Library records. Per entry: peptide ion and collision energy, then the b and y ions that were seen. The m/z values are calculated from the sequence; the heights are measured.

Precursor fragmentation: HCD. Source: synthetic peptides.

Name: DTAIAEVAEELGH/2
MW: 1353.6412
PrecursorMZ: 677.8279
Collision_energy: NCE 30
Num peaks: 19
156.077 18 y1
213.098 29 y2
217.082 15 b2
288.119 69 b3
326.182 20 y3
401.203 25 b4
455.225 15 y4
472.240 11 b5
534.272 4 y10++
584.267 21 y5
601.283 11 b6
655.305 48 y6
700.351 6 b7
754.373 32 y7
771.388 5 b8
883.416 41 y8
954.453 100 y9
1067.537 18 y10
1138.574 6 y11

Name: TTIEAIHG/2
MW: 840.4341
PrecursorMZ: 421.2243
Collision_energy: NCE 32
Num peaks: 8
203.103 21 b2
213.098 100 y2
320.177 2 y6++
326.182 11 y3
397.219 17 y4
526.262 34 y5
639.346 20 y6
740.394 3 y7

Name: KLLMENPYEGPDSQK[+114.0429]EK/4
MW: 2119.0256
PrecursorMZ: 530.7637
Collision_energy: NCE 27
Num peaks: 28
147.113 16 y1
242.186 6 b2
276.155 20 y2
355.270 18 b3
365.202 5 b6++
367.196 15 y5++
413.728 8 b7++
464.553 34 y11+++
473.235 44 y7++
486.311 33 b4
501.746 49 y8++
518.293 54 y3
566.267 32 y9++
588.292 4 b10++
615.353 39 b5
646.352 15 y4
647.799 24 y10++
696.326 88 y11++
729.396 100 b6
733.384 32 y5
753.347 7 y12++
826.449 6 b7
848.411 15 y6
945.464 12 y7
989.512 4 b8
1002.485 17 y8
1118.555 3 b9
1131.528 9 y9

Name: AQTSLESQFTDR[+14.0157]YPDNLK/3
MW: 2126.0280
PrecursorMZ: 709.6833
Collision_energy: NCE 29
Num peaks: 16
147.113 4 y1
200.103 36 b2
260.197 2 y2
301.151 9 b3
374.240 9 y3
586.320 7 y5
641.825 4 y10++
705.854 4 y11++
749.383 22 y6
813.892 33 y13++
870.434 21 y14++
913.950 41 y15++
919.500 4 y7
964.473 100 y16++
1135.574 3 y9
1282.643 2 y10

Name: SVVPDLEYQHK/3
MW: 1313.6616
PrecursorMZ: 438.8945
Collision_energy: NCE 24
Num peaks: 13
147.113 3 y1
187.108 29 b2
284.172 3 y2
286.176 4 b3
409.214 3 y6++
466.727 3 y7++
515.254 100 y8++
564.788 56 y9++
575.294 7 y4
704.336 6 y5
817.420 7 y6
932.447 9 y7
1029.500 3 y8

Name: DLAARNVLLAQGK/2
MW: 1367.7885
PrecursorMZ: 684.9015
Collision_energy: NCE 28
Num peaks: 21
147.113 21 y1
204.134 97 y2
229.118 8 b2
300.155 5 b3
332.193 43 y3
403.230 72 y4
427.248 6 b8++
483.790 25 b9++
516.314 31 y5
519.309 6 b10++
527.294 4 b5
570.846 7 y11++
627.388 90 y12++
629.398 17 y6
740.405 20 b7
842.509 5 y8
853.489 81 b8
966.573 100 b9
1037.610 98 b10
1165.669 77 b11
1222.690 34 b12

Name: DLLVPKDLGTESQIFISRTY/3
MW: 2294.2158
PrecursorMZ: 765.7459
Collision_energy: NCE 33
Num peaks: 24
182.081 9 y1
229.118 71 b2
283.129 11 y2
342.202 100 b3
393.711 1 y6++
439.230 11 y3
441.271 22 b4
526.262 35 y4
634.840 1 b12++
639.346 33 y5
755.412 2 b14++
781.445 1 b7
786.414 77 y6
894.529 2 b8
899.499 23 y7
927.983 8 y16++
929.004 3 b17++
951.551 1 b9
977.518 1 y17++
1007.054 2 b18++
1027.557 4 y8
1052.599 1 b10
1114.589 4 y9
1181.641 2 b11

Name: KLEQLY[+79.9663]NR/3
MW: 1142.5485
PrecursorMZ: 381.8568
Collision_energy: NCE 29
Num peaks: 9
175.119 28 y1
242.186 13 b2
289.162 51 y2
323.141 5 y4++
371.229 7 b3
499.287 10 b4
532.192 100 y3
612.372 4 b5
645.276 14 y4

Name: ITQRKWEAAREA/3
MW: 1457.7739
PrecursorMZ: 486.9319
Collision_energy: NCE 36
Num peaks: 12
215.139 2 b2
375.199 2 y3
407.240 2 b6++
446.236 6 y4
517.273 19 y5
558.799 5 y9++
622.828 29 y10++
627.394 4 b5
646.315 16 y6
673.352 100 y11++
832.395 9 y7
960.490 6 y8

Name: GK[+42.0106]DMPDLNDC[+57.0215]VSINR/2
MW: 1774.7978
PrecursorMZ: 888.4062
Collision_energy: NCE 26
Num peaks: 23
175.119 2 y1
228.134 16 b2
289.162 9 y2
343.161 79 b3
402.246 4 y3
474.202 10 b4
489.278 20 y4
571.254 1 b5
588.346 4 y5
651.809 29 y11++
686.281 2 b6
717.329 12 y12++
748.377 9 y6
799.365 3 b7
863.404 9 y7
977.447 18 y8
1090.531 11 y9
1188.466 1 b10
1205.558 7 y10
1287.534 2 b11
1302.611 100 y11
1433.651 8 y12
1548.678 14 y13

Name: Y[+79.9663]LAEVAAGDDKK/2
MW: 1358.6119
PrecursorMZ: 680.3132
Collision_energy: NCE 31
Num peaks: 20
147.113 9 y1
275.208 24 y2
357.121 71 b2
390.235 14 y3
402.217 4 y8++
428.158 39 b3
466.738 3 y9++
502.256 23 y10++
505.262 4 y4
557.201 29 b4
558.798 9 y11++
562.283 30 y5
633.320 43 y6
656.269 12 b5
704.357 100 y7
727.306 7 b6
798.343 2 b7
803.426 64 y8
932.468 47 y9
1003.505 62 y10

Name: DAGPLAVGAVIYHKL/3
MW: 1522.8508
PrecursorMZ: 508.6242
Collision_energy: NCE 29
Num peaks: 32
132.102 18 y1
187.071 76 b2
244.093 26 b3
260.197 29 y2
280.663 4 y4++
337.205 17 y5++
341.146 3 b4
386.739 12 y6++
397.256 29 y3
422.258 8 y7++
450.769 26 y8++
454.230 8 b5
500.303 34 y9++
525.267 24 b6
535.821 51 y10++
560.319 53 y4
592.364 43 y11++
624.335 4 b7
640.890 58 y12++
669.401 100 y13++
673.403 54 y5
681.357 11 b8
696.885 3 b14++
704.919 12 y14++
752.394 12 b9
772.472 24 y6
843.509 11 y7
851.462 5 b10
900.530 79 y8
999.599 33 y9
1070.636 25 y10
1183.720 5 y11

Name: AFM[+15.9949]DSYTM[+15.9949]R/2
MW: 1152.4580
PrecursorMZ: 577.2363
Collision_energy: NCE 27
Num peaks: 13
175.119 8 y1
219.113 38 b2
322.154 7 y2
366.148 16 b3
423.202 25 y3
468.184 69 y7++
481.175 7 b4
541.718 41 y8++
586.265 29 y4
673.297 48 y5
731.271 1 b6
788.324 100 y6
935.360 83 y7